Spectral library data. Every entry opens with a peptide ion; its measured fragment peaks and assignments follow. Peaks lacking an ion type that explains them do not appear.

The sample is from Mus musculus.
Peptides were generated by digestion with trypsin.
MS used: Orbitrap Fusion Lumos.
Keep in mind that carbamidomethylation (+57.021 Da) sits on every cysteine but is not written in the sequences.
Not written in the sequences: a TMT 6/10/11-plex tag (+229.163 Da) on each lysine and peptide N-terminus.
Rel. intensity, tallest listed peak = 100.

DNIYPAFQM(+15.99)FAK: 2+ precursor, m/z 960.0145
[
120.08; 12 "imm. F"
136.08; 8 "imm. Y"
141.10; 4 "int(PA-CO)"
169.10; 13 "int(PA)"
230.17; 80 "tag ion"
276.13; 6 "int(FQ)"
316.17; 9 "int(PAF)"
345.20; 45 "b1"
376.28; 37 "y1"
431.25; 30 "a2"
442.21; 4 "b2-NH3"
444.23; 8 "int(PAFQ)"
447.31; 21 "y2"
459.24; 100 "b2"
544.33; 87 "a3"
572.33; 66 "b3"
594.38; 22 "y3"
677.42; 18 "y4-CH4SO"
707.39; 27 "a4"
718.36; 4 "b4-NH3"
735.39; 53 "b4"
805.48; 10 "y5-CH4SO"
832.44; 4 "b5"
875.48; 4 "a6"
903.48; 13 "b6"
952.55; 7 "y6-CH4SO"
1022.55; 6 "a7"
1050.55; 6 "b7"
1120.64; 23 "y8-CH4SO"
1178.60; 4 "b8"
1283.70; 5 "y9-CH4SO"
]
Chance of being right: 99%

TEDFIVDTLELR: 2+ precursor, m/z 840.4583
[
120.08; 15 "imm. F"
158.09; 11 "y1-NH3"
175.12; 40 "y1"
197.13; 5 "int(TL-H2O)"
215.14; 6 "int(TL)"
230.17; 100 "tag ion"
243.13; 6 "int(LE)"
261.16; 6 "int(FI)"
271.18; 7 "y2-NH3"
288.20; 30 "y2"
303.22; 7 "a1"
331.22; 12 "b1"
344.18; 11 "int(TLE)"
460.26; 6 "b2"
575.29; 39 "b3"
631.38; 37 "y5"
722.36; 33 "b4"
807.45; 8 "a5"
835.44; 23 "b5"
845.48; 6 "y7"
934.51; 6 "b6"
1049.53; 22 "b7"
1105.63; 19 "y9"
1220.66; 5 "y10"
]
Chance of being right: 99%

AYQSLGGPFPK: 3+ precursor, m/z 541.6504
[
120.08; 6 "imm. F"
136.08; 1 "imm. Y"
155.08; 7 "int(GP)"
212.10; 4 "int(GGP)"
217.13; 23 "int(PF-CO)"
230.17; 21 "tag ion"
237.17; 10 "y2 2+"
245.13; 3 "int(PF)"
273.21; 3 "a1"
301.21; 12 "b1"
302.15; 1 "int(GPF)"
376.28; 23 "y1"
436.28; 4 "a2"
464.27; 16 "b2"
473.33; 100 "y2"
564.34; 5 "a3"
592.33; 25 "b3"
620.40; 6 "y3"
651.37; 7 "a4"
661.35; 16 "b4-H2O"
679.36; 33 "b4"
717.45; 5 "y4"
764.45; 5 "a5"
774.44; 2 "b5-H2O"
792.45; 7 "b5"
831.49; 5 "y6"
849.47; 12 "b6"
878.49; 2 "a7"
906.49; 17 "b7"
]
Chance of being right: 99%